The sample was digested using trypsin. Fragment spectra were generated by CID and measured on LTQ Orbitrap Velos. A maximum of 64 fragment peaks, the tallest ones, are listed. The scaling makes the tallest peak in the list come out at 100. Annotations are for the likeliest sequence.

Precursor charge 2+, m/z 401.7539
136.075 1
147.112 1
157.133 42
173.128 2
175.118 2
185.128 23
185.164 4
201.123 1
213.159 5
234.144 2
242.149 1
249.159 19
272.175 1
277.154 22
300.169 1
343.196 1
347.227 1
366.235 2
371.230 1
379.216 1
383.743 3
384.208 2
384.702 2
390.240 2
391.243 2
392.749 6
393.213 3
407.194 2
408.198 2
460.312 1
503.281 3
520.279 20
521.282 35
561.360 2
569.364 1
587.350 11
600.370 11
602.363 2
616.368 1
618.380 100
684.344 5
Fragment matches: 147.112: y1 +K; 234.144: y2 +S; 347.227: y3 +L; 460.312: y4 +I; 561.360: y5 +T; 618.380: y6 +G; 366.235: y7(2+) +I; 185.128: b2 +AI; 242.149: b3 +G; 343.196: b4 +T; 569.364: b6 +IL; 272.175: y5-18(2+); 600.370: y6-18; 157.133: a2; 392.749: prec-18(2+); 173.128: internal-LS-28; 201.123: internal-LS
Likeliest peptide: AIGTILSK (confidence 99%)
Theoretical neutral mass: 801.4960 Da
Precursor mass error: -3.4 ppm